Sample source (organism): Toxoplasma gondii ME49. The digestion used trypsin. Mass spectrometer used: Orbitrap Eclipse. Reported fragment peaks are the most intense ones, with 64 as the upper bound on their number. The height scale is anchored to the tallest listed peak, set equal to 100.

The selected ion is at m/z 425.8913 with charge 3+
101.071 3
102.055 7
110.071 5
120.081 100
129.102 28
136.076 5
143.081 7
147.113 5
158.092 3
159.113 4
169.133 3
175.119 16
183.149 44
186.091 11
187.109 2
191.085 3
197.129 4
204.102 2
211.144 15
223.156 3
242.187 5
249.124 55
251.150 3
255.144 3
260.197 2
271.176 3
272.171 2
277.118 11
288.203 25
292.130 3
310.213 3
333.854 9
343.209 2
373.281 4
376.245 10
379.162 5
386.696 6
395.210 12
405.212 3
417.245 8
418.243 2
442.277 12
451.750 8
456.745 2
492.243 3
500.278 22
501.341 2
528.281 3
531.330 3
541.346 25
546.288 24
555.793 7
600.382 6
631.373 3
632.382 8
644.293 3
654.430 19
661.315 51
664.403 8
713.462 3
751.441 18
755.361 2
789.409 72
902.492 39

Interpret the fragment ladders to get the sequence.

Charge 3+ and m/z 425.8913 put the neutral mass of the precursor at 1274.652 Da.

In the y series, reading runs from the C-terminus and begins at water plus a proton (19.018):
y1 175.119: +156.101 = R
y2 288.203: +113.084 = L/I
y3 417.245: +129.042 = E
y4 546.288: +129.043 = E
y5 661.315: +115.027 = D
y6 789.409: +128.094 = K
y7 902.492: +113.083 = L/I
From the last y ion up to MH+: 373.17 = residues left unassigned

These steps get as far as [373.17 Da]LKDEELR, leaving the gaps open. Each L may be isoleucine.

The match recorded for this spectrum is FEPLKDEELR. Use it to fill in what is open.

FEP weighs 373.164, for the gap of 373.17.
Peptide mass: 1274.651 Da (calculated).

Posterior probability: 0.99
Annotated peaks: 120.08 is imm(F), 789.41 is y6, 249.12 is a2, 661.32 is y5, 183.15 is internal-PL-CO, 902.49 is y7, 288.20 is y2, 546.29 is y4, 500.28 is y8(2+), 175.12 is y1, 211.14 is internal-PL, 395.21 is y6(2+), 277.12 is b2, 333.85 is y8(3+), 451.75 is y7(2+), 417.25 is y3, 555.79 is y9-H2O(2+), 102.06 is imm(E), 386.70 is y6-NH3(2+), 242.19 is internal-LK, 271.18 is y2-NH3, 644.29 is y5-NH3, 158.09 is y1-NH3, 528.28 is y4-H2O